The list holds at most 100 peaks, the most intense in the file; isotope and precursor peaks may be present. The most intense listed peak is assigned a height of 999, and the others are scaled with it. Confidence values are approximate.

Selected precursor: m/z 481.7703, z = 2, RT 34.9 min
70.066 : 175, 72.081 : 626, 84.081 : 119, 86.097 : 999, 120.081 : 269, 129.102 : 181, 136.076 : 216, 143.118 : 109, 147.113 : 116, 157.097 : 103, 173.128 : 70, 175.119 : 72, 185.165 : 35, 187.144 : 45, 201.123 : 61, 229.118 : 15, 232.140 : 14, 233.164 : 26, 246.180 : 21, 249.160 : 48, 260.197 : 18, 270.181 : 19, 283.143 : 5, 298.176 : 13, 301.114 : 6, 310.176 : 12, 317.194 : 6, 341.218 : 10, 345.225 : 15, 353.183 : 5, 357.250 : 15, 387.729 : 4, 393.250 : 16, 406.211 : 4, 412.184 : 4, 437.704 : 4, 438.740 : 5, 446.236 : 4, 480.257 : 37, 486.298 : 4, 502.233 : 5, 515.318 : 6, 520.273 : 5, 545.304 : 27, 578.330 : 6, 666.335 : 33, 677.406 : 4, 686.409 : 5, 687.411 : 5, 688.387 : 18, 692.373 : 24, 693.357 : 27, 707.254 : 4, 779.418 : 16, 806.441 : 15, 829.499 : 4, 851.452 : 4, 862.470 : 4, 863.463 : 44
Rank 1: VGLDNAFVK
How sure: 99%
Formula: C44H71N11O13
Calculated mass: 961.5233 Da
Precursor mass error: +2.9 ppm
Matched intensity: 70%
Observed mass: 961.526 Da
Peak identities:
m/z 86.097: immonium L/I
m/z 72.081: immonium V
m/z 120.081: immonium F
m/z 129.102: a2
m/z 84.081: immonium K-NH3
m/z 147.113: y1
m/z 157.097: b2
m/z 201.123: internal LD-CO
m/z 863.463: y8
m/z 693.357: y6
m/z 246.180: y2
m/z 270.181: b3
m/z 393.250: y3
m/z 229.118: internal LD
m/z 806.441: y7
m/z 301.114: internal DNA
m/z 578.330: y5

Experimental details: Digestion: trypsin. Spectra were acquired on Q Exactive HF.